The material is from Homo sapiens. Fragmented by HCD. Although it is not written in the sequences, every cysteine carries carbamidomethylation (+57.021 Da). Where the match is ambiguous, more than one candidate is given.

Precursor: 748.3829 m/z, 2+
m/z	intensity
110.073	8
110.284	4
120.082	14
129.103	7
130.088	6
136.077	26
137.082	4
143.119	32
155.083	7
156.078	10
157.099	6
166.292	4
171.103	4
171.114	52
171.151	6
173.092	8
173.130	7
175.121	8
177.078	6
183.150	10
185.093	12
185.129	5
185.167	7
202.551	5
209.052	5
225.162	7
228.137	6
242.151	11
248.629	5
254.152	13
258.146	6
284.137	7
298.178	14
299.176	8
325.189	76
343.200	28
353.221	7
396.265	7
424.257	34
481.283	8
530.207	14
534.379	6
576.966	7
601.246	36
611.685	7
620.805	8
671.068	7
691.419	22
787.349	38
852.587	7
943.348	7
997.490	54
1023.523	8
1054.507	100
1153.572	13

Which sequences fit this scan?
AVATVGPISVAMDAGH (confidence 99%)

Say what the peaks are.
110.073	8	immonium H
110.284	4	unassigned
120.082	14	unassigned
129.103	7	int(VG-CO)
130.088	6	unassigned
136.077	26	unassigned
137.082	4	unassigned
143.119	32	a2
155.083	7	int(GP)
156.078	10	y1
157.099	6	int(VG)
166.292	4	unassigned
171.103	4	unassigned
171.114	52	b2
171.151	6	unassigned
173.092	8	int(AT)
173.130	7	unassigned
175.121	8	unassigned
177.078	6	unassigned
183.150	10	unassigned
185.093	12	unassigned
185.129	5	unassigned
185.167	7	unassigned
202.551	5	unassigned
209.052	5	unassigned
225.162	7	unassigned
228.137	6	unassigned
242.151	11	b3
248.629	5	unassigned
254.152	13	int(VGP)
258.146	6	int(TVG)
284.137	7	y3
298.178	14	int(PIS)
299.176	8	unassigned
325.189	76	b4-H2O
343.200	28	b4
353.221	7	unassigned
396.265	7	unassigned
424.257	34	b5-H2O
481.283	8	b6-H2O
530.207	14	y5
534.379	6	unassigned
576.966	7	unassigned
601.246	36	y6
611.685	7	unassigned
620.805	8	unassigned
671.068	7	unassigned
691.419	22	b8-H2O
787.349	38	y8
852.587	7	unassigned
943.348	7	unassigned
997.490	54	y10
1023.523	8	unassigned
1054.507	100	y11
1153.572	13	y12

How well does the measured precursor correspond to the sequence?
The theoretical value, m/z 748.3823, yields a relative error of +0.8 ppm.